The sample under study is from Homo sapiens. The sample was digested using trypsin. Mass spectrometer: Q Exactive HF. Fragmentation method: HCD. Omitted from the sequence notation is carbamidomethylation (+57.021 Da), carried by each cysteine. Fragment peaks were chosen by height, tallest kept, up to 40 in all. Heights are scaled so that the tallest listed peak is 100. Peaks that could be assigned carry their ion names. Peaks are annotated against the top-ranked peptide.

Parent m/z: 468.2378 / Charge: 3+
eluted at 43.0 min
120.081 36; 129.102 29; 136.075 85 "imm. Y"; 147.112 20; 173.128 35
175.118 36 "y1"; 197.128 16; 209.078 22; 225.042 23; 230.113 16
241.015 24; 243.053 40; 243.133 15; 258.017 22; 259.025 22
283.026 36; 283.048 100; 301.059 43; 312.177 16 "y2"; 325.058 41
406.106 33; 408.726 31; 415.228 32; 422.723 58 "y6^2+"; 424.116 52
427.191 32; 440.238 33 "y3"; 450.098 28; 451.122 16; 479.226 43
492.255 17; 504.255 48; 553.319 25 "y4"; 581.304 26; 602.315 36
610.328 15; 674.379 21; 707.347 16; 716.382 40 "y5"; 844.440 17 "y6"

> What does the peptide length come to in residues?
The peptide is 11 residues long.

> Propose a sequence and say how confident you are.
* QSLETQYLQHR, probability 99%

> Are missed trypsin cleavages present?
Count: 0.

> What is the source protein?
Serine/threonine-protein kinase SIK2 (SIK2, Q9H0K1), residues 673 to 683.

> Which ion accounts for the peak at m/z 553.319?
At m/z 553.319: y4, corresponding to the last 4 residues (LQHR), charge 1+.